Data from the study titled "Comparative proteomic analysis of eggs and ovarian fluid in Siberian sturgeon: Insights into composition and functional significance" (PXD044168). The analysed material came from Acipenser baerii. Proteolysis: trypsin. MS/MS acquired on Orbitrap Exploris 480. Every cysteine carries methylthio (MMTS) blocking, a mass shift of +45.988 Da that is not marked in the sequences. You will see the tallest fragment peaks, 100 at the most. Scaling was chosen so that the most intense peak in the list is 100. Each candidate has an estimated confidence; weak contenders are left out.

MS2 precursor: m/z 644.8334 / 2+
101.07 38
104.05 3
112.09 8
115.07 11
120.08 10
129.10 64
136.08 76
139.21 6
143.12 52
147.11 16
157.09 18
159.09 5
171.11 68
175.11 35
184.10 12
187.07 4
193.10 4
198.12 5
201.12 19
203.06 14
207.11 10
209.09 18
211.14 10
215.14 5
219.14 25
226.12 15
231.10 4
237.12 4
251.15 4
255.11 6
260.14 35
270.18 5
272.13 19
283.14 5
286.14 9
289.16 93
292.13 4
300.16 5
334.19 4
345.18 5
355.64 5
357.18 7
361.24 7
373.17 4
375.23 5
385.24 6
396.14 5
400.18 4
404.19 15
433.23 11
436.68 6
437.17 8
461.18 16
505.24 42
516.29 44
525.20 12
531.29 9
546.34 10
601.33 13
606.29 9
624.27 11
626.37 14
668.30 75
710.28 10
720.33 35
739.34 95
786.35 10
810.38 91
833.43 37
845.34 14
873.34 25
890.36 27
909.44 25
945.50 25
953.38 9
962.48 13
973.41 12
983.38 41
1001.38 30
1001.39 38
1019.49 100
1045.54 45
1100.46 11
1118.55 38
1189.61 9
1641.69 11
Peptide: VAVGELTDEDIK
Confidence: secure
Formula: C55H93N13O22 | Theoretical neutral mass: 1287.6558 Da | Intensity explained: 22% | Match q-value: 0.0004 | Precursor neutral mass: 1287.652 Da | Order taken from the database: T7-E9, D10-I11
Interpreted peaks:
mz,ion
143.12,a2
147.11,y1
171.11,b2
270.18,b3
286.14,VGE internal
300.16,GEL internal
357.18,AVGE internal
375.23,y3
720.33,y6
833.43,y7
962.48,y8
1019.49,y9
1118.55,y10
1189.61,y11